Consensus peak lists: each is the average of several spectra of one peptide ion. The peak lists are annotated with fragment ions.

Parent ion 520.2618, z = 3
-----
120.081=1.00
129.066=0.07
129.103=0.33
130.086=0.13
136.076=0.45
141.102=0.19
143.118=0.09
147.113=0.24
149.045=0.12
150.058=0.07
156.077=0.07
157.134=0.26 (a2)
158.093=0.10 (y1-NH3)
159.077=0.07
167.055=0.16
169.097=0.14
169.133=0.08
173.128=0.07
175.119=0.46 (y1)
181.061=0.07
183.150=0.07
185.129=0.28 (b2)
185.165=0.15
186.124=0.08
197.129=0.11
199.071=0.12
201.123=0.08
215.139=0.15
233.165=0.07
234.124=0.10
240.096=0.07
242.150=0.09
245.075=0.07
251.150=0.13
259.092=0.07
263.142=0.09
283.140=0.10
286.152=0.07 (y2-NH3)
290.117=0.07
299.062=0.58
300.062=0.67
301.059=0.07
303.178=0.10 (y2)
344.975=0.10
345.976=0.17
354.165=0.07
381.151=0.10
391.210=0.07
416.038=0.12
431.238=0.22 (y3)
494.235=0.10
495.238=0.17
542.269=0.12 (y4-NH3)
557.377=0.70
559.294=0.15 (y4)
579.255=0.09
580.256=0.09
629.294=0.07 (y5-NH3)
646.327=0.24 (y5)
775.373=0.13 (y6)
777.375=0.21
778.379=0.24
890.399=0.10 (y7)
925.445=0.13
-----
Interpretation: LALEELDESQQQR (very strong)
Modifications: none
Explained intensity: 21%

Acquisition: Taxon: Escherichia coli. Fragmentation | HCD.